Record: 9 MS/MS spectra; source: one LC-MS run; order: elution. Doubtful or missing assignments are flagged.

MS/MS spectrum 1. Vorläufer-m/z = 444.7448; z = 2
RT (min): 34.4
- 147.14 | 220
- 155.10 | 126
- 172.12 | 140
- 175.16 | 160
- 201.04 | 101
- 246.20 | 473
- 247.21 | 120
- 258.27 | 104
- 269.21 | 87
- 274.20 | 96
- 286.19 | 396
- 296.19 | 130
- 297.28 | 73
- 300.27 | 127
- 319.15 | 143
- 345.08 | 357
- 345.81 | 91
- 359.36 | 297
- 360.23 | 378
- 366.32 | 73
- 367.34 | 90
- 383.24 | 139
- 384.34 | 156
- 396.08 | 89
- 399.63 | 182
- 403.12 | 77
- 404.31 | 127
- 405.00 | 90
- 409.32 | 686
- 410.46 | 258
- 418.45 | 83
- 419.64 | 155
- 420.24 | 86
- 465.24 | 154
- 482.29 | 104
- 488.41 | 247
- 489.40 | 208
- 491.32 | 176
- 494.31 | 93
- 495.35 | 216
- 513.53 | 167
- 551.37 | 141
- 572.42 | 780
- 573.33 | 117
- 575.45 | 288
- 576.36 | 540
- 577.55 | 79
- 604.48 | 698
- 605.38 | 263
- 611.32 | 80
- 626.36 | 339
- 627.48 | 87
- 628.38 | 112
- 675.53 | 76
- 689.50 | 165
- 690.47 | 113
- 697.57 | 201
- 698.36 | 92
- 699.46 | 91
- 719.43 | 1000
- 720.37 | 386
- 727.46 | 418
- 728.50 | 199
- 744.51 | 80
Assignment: no confident match

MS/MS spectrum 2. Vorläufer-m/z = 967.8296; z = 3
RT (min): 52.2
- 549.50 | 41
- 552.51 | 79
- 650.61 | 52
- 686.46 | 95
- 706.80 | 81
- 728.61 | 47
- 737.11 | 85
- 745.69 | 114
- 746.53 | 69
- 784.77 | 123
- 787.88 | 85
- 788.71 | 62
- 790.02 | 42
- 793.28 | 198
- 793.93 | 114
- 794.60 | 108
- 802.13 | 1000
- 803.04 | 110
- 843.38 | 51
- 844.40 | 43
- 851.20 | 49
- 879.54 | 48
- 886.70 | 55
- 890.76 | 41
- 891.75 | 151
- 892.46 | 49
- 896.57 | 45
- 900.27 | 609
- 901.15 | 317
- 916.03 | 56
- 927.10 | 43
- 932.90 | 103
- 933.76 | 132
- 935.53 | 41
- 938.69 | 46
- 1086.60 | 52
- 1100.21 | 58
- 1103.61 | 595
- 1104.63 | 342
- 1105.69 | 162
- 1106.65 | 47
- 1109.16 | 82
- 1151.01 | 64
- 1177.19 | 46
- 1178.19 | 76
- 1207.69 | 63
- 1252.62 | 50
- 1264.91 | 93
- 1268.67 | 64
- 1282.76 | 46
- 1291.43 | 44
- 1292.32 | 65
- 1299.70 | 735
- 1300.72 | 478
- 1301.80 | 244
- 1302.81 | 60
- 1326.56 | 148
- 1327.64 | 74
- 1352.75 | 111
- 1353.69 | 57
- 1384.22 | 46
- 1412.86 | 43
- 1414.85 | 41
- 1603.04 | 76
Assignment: HIANLHGNKDNFQLPVPMC(+57.02)NIINGGK (0.90)
From protein: phosphopyruvate hydratase (eno29, Q9LEK6)
Fragment ions:
ion	m/z
b5	549.50
y10(2+)	552.51
y12(2+)	650.61
b6	686.46
y13(2+)	706.80
b13(2+)	745.69
b14(2+)	802.13
b16(2+)	900.27
y10-NH3	1086.60
y10	1103.61
y10 iso1	1104.63
y21(2+)	1177.19
b21(2+)	1207.69
y12	1299.70
y12 iso1	1300.72
y24(2+)	1326.56
y13	1412.86
b14	1603.04

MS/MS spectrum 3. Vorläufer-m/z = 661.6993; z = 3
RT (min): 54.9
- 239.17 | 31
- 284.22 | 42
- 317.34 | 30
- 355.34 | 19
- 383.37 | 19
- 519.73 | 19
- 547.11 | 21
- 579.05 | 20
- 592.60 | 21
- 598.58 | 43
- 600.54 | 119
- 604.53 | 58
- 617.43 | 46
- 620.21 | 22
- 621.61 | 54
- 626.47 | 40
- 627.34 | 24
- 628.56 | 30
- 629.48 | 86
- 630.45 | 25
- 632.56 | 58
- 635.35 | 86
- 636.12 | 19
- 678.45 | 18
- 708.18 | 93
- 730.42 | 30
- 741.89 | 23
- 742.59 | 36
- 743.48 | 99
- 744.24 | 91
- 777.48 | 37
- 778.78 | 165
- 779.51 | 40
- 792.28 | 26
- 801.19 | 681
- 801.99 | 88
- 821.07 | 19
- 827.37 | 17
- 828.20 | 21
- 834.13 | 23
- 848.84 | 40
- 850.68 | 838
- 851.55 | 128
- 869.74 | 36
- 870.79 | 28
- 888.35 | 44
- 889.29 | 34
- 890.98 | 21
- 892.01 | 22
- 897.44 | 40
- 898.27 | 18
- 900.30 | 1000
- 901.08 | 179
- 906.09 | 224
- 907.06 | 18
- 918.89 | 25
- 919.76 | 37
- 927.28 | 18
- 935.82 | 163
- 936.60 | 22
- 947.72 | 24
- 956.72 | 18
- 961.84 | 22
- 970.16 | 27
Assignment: no peptide assigned

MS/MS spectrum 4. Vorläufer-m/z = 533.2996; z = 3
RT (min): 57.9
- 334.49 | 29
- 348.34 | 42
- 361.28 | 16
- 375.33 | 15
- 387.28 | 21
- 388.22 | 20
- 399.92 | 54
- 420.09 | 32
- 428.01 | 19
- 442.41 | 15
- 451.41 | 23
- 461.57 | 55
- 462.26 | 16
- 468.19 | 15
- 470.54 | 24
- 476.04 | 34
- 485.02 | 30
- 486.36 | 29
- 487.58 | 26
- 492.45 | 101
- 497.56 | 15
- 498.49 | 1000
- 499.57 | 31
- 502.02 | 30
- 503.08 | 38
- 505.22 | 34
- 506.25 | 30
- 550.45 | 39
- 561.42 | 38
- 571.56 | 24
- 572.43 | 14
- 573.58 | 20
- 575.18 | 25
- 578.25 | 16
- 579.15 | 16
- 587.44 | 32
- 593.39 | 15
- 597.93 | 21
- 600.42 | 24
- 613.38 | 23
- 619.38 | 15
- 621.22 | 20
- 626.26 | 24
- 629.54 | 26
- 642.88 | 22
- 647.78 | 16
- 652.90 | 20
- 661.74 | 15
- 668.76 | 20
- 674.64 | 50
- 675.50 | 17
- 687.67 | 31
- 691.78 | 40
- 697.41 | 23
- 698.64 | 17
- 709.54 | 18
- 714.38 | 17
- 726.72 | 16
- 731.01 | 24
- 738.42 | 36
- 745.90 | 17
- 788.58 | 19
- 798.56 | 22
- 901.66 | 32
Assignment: unassigned

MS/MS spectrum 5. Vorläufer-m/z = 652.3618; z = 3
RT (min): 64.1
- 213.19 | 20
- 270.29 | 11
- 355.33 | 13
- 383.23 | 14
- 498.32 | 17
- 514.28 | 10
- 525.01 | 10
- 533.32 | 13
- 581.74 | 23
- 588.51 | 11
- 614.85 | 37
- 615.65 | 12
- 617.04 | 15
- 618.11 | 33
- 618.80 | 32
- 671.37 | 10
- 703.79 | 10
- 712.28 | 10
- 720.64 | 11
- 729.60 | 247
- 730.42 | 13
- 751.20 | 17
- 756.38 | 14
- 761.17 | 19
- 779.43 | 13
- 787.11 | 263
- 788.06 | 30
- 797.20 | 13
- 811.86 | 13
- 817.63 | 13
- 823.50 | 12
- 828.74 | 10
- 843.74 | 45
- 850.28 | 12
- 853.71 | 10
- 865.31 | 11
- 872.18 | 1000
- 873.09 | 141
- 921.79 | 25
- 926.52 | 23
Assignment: LVGLDPTEQLKIDNLMR (0.90)
From protein: phosphopyruvate hydratase (eno02, Q9LEK7)
Fragment ions:
ion	m/z
b2	213.19
y15(3+)	581.74
y16(3+)	614.85
y12(2+)	729.60
y13(2+)	787.11
y14(2+)	843.74
y15(2+)	872.18
y16(2+)	921.79

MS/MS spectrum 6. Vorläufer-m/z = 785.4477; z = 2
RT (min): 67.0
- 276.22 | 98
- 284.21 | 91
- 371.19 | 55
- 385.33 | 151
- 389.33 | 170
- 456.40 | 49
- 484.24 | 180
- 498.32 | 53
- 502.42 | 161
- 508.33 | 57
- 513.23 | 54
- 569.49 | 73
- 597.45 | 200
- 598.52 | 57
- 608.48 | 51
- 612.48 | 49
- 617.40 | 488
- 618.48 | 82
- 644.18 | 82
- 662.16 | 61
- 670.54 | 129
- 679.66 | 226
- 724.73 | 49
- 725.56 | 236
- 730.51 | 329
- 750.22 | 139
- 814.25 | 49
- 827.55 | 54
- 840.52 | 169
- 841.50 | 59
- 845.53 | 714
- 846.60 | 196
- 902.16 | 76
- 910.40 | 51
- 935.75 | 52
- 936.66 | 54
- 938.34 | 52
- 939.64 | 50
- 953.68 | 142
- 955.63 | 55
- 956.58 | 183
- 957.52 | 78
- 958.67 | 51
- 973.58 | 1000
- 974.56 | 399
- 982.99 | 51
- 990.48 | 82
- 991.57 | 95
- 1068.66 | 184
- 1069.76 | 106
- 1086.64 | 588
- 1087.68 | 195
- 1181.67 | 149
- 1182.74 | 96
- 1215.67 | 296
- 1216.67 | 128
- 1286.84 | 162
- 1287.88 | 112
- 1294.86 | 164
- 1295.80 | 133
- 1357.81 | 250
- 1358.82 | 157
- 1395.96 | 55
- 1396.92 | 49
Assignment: unknown

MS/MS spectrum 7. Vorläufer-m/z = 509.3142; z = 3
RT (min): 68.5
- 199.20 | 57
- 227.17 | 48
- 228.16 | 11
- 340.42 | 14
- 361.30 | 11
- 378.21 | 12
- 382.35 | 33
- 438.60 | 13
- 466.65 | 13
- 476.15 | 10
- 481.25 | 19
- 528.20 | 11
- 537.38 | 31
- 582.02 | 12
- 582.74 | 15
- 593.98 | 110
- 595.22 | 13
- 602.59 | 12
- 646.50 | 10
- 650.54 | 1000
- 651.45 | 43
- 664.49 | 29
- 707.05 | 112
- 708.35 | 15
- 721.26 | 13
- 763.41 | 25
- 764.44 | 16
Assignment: ILLIENLLDKVDK (0.95)
From protein: Phosphoglycerate kinase (PGKP, Q66PT3)
Fragment ions:
ion	m/z
a2	199.20
b2	227.17
y9(2+)	537.38
y10(2+)	593.98
y11(2+)	650.54
y12(2+)	707.05

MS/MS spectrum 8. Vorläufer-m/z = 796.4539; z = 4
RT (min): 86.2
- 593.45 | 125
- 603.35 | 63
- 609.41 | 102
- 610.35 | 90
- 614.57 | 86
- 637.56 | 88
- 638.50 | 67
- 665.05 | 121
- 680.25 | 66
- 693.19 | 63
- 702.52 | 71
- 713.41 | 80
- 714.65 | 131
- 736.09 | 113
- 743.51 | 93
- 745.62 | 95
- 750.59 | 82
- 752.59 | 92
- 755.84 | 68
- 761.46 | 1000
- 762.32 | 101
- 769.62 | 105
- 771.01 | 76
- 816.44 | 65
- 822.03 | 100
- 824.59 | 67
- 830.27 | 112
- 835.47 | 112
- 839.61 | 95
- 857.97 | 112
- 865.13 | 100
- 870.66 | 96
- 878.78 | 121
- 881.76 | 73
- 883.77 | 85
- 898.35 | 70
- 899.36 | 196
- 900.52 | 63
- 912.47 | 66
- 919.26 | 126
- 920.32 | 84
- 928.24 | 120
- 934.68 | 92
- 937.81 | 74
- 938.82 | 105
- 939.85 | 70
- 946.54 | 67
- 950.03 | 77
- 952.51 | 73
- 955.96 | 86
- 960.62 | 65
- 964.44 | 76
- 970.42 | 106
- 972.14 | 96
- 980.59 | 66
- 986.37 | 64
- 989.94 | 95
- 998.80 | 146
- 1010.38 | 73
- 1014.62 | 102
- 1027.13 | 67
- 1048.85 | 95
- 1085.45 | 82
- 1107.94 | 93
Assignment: QHNIPELVNDLIQQLVTTKPAQPVAFLR (0.85) / anything else (0.15)
From protein: phosphopyruvate hydratase (eno29, Q9LEK6)
Fragment ions:
ion	m/z
b11(2+) or y17(3+)	637.56
y12(2+)	665.05
y6	702.52
b20(3+)	761.46
y14(2+)	771.01
b15(2+)	878.78
y16(2+)	899.36
b16(2+)	928.24
y9-H2O	980.59

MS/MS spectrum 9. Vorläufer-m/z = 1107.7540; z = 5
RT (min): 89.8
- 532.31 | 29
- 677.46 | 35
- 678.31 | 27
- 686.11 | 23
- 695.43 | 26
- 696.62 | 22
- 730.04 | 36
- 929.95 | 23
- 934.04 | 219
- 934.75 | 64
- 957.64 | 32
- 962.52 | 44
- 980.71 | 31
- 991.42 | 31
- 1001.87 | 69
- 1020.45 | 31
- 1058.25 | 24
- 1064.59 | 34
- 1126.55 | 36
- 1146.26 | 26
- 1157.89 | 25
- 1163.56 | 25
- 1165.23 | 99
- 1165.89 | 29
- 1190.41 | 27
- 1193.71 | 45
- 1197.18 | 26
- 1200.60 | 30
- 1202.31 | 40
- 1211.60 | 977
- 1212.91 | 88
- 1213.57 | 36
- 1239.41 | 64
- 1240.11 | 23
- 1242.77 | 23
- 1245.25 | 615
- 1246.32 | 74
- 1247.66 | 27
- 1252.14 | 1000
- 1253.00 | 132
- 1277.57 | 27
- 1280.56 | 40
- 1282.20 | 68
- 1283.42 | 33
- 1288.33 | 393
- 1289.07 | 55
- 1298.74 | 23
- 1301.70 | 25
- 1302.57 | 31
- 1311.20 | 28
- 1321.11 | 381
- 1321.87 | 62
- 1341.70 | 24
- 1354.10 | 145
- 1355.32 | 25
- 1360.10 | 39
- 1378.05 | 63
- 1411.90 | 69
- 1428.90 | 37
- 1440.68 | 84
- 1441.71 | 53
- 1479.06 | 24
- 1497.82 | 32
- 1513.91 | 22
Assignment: unidentified

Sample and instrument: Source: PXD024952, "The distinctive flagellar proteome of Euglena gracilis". The analysed material came from Euglena gracilis. Proteomic study of the flagella and pellicle of the photosynthetic protist Euglena gracilis. Isolated flagellar and pellicle fractions were each compared with whole cell lysate, three replicates each, to find proteins enriched in each fraction. Sample details: strain: Z1; medium: Hutner's medium; material: flagellar fraction. Digestion of the proteins employed trypsin. These are CID spectra acquired on LTQ Orbitrap Velos. Fragment masses are of low resolution, good to about 0.5 m/z.